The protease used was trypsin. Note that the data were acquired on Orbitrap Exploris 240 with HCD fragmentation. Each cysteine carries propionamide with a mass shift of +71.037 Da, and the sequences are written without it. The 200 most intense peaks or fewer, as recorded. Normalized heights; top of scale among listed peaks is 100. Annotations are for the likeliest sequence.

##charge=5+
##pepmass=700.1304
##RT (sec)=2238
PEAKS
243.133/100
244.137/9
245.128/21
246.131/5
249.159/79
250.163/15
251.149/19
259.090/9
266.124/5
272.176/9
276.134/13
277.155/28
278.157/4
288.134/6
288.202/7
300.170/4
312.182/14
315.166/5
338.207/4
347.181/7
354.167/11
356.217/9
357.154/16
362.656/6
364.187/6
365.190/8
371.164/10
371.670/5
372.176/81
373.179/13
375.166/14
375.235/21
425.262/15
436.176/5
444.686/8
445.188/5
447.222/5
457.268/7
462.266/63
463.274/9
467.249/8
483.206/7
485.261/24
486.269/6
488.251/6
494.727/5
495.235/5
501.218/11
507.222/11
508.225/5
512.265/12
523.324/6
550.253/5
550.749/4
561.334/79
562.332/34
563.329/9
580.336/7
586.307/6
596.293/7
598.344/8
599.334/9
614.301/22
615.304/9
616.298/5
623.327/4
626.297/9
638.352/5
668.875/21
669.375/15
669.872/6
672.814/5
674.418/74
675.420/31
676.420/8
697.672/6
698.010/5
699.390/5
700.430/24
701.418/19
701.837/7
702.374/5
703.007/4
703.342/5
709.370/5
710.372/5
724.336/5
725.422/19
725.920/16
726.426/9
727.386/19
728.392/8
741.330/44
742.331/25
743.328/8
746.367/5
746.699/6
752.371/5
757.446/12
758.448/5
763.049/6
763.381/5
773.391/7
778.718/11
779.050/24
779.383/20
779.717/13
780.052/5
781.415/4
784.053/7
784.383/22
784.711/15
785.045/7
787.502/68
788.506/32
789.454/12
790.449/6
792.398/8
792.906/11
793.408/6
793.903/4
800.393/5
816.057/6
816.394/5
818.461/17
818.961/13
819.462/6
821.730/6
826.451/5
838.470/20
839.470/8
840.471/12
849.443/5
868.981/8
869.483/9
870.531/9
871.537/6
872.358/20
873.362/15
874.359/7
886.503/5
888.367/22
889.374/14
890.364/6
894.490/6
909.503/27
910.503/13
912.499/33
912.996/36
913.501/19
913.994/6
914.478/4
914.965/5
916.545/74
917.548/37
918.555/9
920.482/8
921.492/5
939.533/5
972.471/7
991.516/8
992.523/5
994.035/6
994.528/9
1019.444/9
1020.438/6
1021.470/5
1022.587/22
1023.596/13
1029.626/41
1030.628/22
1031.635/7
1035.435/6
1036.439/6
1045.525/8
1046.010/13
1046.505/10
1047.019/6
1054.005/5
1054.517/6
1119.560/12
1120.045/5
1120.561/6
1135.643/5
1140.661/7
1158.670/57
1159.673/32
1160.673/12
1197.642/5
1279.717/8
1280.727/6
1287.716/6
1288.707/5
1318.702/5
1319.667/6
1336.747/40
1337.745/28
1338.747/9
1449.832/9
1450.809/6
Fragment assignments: b_2 at 251.149 | y_2 at 312.182 | y_5^2 at 338.207 | b_3-18 at 347.181 | b_6-17^2 at 362.656 | b_3 at 365.190 | b_6^2 at 371.164 | y_3 at 425.262 | b_7-17^2 at 436.176 | b_7^2 at 444.686 | b_7^2 13C at 445.188 | b_4 at 512.265 | b_5 at 626.297 | b_6 at 741.330 | b_6 13C at 742.331 | b_6 13C2 at 743.328 | y_18^3 at 746.367 | y_18^3 13C at 746.699 | y_19^3 at 778.718 | y_19^3 13C at 779.050 | y_19^3 13C2 at 779.383 | y_19^3 13C3 at 779.717 | y_6 at 789.454 | y_13^2 at 792.398 | y_13^2 13C at 792.906 | y_13^2 13C2 at 793.408 | y_13^2 13C3 at 793.903 | b_7 at 888.367 | b_7 13C at 889.374 | y_15^2 at 914.478 | y_7 at 920.482 | y_7 13C at 921.492 | y_8 at 991.516 | y_8 13C at 992.523 | b_8 at 1035.435 | b_8 13C at 1036.439 | y_17^2 at 1045.525 | y_9 at 1119.560 | y_9 13C at 1120.561 | y_11 at 1318.702
Call: HLNFNDM[Oxidation]FQPFFDMIHQAQQAMNLHLHR
P(correct): 90%
PTMs: oxidation on M7
Molecular formula: C156H226N46O41S3
Matched intensity: 16%
Cleavages seen: 20 of 27
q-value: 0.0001
Residues the ladder does not order: H1-L2, F12-D13, M14-I15, H16-Q17, A18-Q19, L24-H25, H27-R28
Probably mixed in: LEELELLVSSLR, charge 2, m/z 700.90; its peaks: b_2 at 243.133 | y_2 at 288.202 | b_3 at 372.176 | y_3 at 375.235 | y_4 at 462.266 | b_4 at 485.261 | y_5 at 561.334 | b_5 at 614.301 | y_6 at 674.418 | b_6 at 727.386 | y_7 at 787.502 | b_7 at 840.471 | y_8 at 916.545 | b_8 at 939.533 | y_9 at 1029.626 | y_10 at 1158.670 | y_11 at 1287.716